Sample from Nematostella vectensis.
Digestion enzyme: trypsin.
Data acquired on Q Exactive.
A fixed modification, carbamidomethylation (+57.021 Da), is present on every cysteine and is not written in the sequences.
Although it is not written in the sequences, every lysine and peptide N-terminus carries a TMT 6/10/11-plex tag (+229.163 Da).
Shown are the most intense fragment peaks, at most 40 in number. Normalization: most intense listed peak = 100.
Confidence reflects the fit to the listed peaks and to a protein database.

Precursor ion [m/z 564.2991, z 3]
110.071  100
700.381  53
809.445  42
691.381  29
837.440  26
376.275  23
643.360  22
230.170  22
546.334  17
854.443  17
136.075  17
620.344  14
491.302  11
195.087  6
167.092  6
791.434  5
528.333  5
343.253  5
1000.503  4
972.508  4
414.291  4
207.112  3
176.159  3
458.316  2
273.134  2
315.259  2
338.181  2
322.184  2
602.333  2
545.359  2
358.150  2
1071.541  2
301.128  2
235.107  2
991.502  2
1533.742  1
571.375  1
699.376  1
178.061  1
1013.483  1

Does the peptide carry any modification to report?
Yes, the peptide carries deamidation on Q9.

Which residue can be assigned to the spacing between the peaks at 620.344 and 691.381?
A gap of 71.037 fits alanine (A), residue mass 71.037.

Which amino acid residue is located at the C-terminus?
Lysine, symbol K.

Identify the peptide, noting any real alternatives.
LANDGHYAQ(+0.98)DK
Confidence in the match: almost certain

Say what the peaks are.
376.275 y1 +K; 491.302 y2 +D; 620.344 y3 +Q(+0.98); 691.381 y4 +A; 854.443 y5 +Y; 991.502 y6 +H; 343.253 b1 +L; 414.291 b2 +A; 528.333 b3 +N; 643.360 b4 +D; 700.381 b5 +G; 837.440 b6 +H; 1000.503 b7 +Y; 1071.541 b8 +A; 602.333 y3-H2O; 315.259 a1; 809.445 a6; 972.508 a7; 167.092 int GH-CO; 195.087 int GH; 207.112 int YA-CO; 235.107 int YA; 273.134 int HY-CO; 301.128 int HY; 358.150 int GHY; 110.071 immonium H; 136.075 immonium Y; 230.170 whole tag

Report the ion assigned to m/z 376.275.
m/z 376.275 is y1: the last residue (K), charge 1+.

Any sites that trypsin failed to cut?
No.